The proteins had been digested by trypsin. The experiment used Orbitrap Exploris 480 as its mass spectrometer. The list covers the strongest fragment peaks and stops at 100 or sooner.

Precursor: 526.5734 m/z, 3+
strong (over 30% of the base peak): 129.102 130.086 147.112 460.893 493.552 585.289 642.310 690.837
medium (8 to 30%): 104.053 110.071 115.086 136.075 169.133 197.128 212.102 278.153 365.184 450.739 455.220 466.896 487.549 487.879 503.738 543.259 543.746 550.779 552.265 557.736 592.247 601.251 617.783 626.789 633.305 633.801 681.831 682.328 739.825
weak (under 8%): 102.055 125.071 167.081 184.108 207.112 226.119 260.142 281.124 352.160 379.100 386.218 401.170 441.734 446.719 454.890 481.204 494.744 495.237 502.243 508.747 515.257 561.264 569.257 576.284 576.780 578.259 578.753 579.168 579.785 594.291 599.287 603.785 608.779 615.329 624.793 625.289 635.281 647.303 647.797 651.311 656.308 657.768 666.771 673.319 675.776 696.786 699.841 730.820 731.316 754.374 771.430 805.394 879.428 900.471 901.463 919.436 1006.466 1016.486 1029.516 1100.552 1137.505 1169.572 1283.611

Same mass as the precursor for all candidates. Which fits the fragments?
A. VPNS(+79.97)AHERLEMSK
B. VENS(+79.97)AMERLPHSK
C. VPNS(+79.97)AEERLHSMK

Which one? C, VPNS(+79.97)AEERLHSMK.

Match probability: 0.99
Explained peaks: immonium E at 102.06, immonium M at 104.05, immonium H at 110.07, y1-H2O at 129.10, y1-NH3 at 130.09, y1 at 147.11, a2 at 169.13, int PN-CO at 184.11, b2 at 197.13, int PN at 212.10, y2-H2O at 260.14, y2 at 278.15, y3 at 365.18, int PNS(+79.97) at 379.10, y6 2+ at 386.22, y7-H2O 2+ at 441.73, y7 2+ at 450.74, y12 3+ at 493.55, y4 at 502.24, y8 2+ at 515.26, y9 2+ at 550.78, y10-H3PO4 2+ at 585.29, y5 at 615.33, y11-H3PO4 2+ at 642.31, y12-H3PO4 2+ at 690.84, y12-H2O 2+ at 730.82, y12-NH3 2+ at 731.32, y12 2+ at 739.83, y6 at 771.43, y7 at 900.47, y8 at 1029.52, y9 at 1100.55, y10-H3PO4 at 1169.57, y11-H3PO4 at 1283.61